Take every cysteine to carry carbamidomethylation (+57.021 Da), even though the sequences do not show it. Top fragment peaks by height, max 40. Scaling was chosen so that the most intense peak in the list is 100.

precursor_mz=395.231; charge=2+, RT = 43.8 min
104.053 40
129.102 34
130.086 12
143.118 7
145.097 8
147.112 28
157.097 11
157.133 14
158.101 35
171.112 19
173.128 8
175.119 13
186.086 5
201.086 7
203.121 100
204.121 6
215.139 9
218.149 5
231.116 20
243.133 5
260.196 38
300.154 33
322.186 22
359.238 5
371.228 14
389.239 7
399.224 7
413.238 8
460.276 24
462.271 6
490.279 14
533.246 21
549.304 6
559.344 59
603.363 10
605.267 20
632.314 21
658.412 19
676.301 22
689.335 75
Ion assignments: 147.112 [y1], 260.196 [y2], 389.239 [y3], 460.276 [y4], 559.344 [y5], 658.412 [y6], 231.116 [b2], 129.102 [y1-H2O], 130.086 [y1-NH3], 371.228 [y3-H2O], 203.121 [a2], 143.118 [int. VA-CO], 171.112 [int. VA], 201.086 [int. AE], 215.139 [int. EL-CO], 243.133 [int. EL], 300.154 [int. VAE], 399.224 [int. VVAE], 413.238 [int. VAEL], 104.053 [Imm-M]
Peptide candidates:
- MVVAELK	0.99
Modified residues: none
Monoisotopic mass: 788.4466 Da
Explained intensity: 60%
Cleavages seen: 6 of 6
Source protein: A-kinase anchor protein 9 (AKAP9, Q99996)
Protein positions: 3159-3165

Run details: The sample comes from Homo sapiens. Androgen-sensitive VCaP prostate cancer cells were stimulated with the synthetic androgen R1881 and treated with the AR antagonist darolutamide, and profiled by label-free proteomics at two time points. The study compares protein responses with transcript responses to androgen stimulation and AR inhibition. The sample: strain: VCaP; material: prostate cancer cell line. The peptides result from digestion with trypsin. Spectra from Q Exactive Plus, fragmentation method HCD.